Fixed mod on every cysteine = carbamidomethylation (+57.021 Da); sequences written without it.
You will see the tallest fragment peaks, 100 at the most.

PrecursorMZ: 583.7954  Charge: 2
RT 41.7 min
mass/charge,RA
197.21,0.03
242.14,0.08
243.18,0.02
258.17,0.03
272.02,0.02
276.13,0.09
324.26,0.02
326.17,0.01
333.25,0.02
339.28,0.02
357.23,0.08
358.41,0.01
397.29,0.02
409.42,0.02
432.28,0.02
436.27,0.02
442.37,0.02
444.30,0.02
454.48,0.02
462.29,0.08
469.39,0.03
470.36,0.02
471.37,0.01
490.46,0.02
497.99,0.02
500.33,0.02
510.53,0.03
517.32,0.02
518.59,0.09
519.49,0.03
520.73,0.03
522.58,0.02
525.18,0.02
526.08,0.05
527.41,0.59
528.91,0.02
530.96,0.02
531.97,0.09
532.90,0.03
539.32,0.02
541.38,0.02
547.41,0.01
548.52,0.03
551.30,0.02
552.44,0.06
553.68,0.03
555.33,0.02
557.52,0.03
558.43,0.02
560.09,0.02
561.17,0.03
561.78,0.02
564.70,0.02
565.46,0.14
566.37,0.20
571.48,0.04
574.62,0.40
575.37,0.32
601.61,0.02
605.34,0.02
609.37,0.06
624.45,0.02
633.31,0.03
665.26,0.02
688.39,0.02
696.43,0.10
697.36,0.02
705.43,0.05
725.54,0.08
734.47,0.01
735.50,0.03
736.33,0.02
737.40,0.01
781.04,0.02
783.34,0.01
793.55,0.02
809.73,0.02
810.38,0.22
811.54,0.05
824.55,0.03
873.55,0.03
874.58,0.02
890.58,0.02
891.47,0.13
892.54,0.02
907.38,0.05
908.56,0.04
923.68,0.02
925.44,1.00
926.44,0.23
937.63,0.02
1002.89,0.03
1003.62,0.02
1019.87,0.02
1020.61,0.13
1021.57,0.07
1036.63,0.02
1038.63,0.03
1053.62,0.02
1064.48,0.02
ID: LKDNSFWEK (very strong)
Modified residues: none; Matched intensity: 60%; Bonds covered: 8 of 8; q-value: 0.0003; Protein: NAD kinase 2 (nadK2, O34934); Species: Bacillus subtilis; Precursor neutral mass: 1165.576 Da; Order not fixed by the main ion series: none
Ion assignments:
276.13	y(2)
462.29	y(3)
609.37	y(4)
696.43	y(5)
810.38	y(6)
925.44	y(7)
527.41	y(8)++
242.14	b(2)
357.23	b(3)
705.43	b(6)
891.47	b(7)
1020.61	b(8)
258.17	y(2)-H2O
907.38	y(7)-H2O
339.28	b(3)-H2O
688.39	b(6)-NH3
873.55	b(7)-H2O
574.62	p-H2O++
358.41	b(3) iso1
697.36	y(5) iso1
811.54	y(6) iso1
874.58	b(7)-H2O iso1
892.54	b(7) iso1
908.56	y(7)-H2O iso1
926.44	y(7) iso1
1021.57	b(8) iso1

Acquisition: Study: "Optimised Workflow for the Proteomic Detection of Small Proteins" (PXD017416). Sample organism: Bacillus subtilis subsp. subtilis str. 168. Experimental condition: strain: 168 trp+; material: cells; extract: trypsin digest; method: LTQ Orbitrap Elite, CID. Cleavage enzyme: trypsin. The fragments were produced by CID. Expect fragment mass errors of up to 0.5 m/z.